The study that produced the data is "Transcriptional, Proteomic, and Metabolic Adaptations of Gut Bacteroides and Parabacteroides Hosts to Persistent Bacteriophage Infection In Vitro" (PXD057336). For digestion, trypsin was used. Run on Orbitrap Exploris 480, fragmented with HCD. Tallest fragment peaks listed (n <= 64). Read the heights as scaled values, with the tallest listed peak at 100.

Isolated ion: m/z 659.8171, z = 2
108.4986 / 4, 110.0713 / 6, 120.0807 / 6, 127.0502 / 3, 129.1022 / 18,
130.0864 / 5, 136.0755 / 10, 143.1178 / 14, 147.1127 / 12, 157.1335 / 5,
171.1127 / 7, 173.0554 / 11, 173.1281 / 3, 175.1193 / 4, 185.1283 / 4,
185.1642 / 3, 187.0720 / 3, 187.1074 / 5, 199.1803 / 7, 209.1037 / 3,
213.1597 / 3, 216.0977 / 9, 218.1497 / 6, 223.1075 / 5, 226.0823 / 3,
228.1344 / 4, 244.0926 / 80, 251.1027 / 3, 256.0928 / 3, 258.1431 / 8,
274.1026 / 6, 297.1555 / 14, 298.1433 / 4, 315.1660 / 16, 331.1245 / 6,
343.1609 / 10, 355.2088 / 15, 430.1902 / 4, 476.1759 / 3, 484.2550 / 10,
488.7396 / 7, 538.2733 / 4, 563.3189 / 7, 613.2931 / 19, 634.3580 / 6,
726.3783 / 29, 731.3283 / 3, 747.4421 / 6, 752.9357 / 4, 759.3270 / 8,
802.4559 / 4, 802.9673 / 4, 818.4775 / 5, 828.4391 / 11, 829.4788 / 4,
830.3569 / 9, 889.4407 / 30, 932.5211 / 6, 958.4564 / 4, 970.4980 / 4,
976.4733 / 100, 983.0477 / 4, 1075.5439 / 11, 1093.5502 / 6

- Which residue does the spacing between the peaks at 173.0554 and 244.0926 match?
  Observed 71.0372, residue mass 71.0371, matched to alanine (A).

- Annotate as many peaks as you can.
  147.1127: y1
218.1497: y2
355.2088: y3
484.2550: y4
613.2931: y5
726.3783: y6
889.4407: y7
976.4733: y8
488.7396: y8 2+
1075.5439: y9
538.2733: y9 2+
173.0554: b2
244.0926: b3
343.1609: b4
430.1902: b5
129.1022: y1-H2O
130.0864: y1-NH3
958.4564: y8-H2O
226.0823: b3-H2O
216.0977: a3
315.1660: a4
143.1178: int(AV-CO)
171.1127: int(AV)
187.0720: int(DA)
187.1074: int(VS)
209.1037: int(HA)
223.1075: int(SY-CO)
251.1027: int(SY)
258.1431: int(AVS)
110.0713: immonium H
136.0755: immonium Y

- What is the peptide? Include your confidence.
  {"GDAVSYIEEHAK": "99%"}

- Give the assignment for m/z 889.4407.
  Peak m/z 889.4407 -> y7: the last 7 residues (YIEEHAK), charge 1+.